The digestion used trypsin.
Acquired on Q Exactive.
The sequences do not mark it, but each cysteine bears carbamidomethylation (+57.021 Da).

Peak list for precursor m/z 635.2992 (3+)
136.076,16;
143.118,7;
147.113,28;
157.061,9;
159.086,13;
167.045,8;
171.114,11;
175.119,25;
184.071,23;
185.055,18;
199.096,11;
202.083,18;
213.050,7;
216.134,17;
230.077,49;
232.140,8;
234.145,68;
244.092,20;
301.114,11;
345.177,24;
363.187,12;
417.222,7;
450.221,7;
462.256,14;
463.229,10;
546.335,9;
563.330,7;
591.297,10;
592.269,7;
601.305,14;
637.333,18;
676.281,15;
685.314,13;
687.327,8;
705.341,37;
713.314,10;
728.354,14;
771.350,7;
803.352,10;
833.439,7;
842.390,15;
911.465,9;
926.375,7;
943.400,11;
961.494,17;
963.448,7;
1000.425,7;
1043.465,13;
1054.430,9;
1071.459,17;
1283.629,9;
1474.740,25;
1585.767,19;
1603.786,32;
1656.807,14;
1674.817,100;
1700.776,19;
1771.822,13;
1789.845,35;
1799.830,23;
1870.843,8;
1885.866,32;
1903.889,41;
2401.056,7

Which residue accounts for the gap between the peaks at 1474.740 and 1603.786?
The step is 129.046; glutamate (E) has residue mass 129.043 and matches it.

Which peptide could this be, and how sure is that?
NDAENRGWGAKNEVESK
Estimated probability: 99%
Other possibilities: -

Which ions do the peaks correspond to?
{"147.11": "y1", "234.15": "y2", "363.19": "y3", "462.26": "y4", "591.30": "y5", "705.34": "y6", "833.44": "y7", "417.22": "y7(2+)", "961.49": "y9", "1474.74": "y13", "1603.79": "y14", "1674.82": "y15", "1789.85": "y16", "230.08": "b2", "301.11": "b3", "943.40": "b8", "1000.43": "b9", "1071.46": "b10", "216.13": "y2-H2O", "345.18": "y3-H2O", "687.33": "y6-H2O", "1585.77": "y14-H2O", "1656.81": "y15-H2O", "1771.82": "y16-H2O", "213.05": "b2-NH3", "926.38": "b8-NH3", "1054.43": "b10-NH3", "713.31": "b13-NH3(2+)", "202.08": "a2", "1043.47": "a10", "1903.89": "precursor", "244.09": "internal-EN"}

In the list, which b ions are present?
b2, b3, b8, b9 and b10.

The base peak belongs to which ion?
Assignment for m/z 1674.817: y15, i.e. the last 15 residues (AENRGWGAKNEVESK), charge 1+.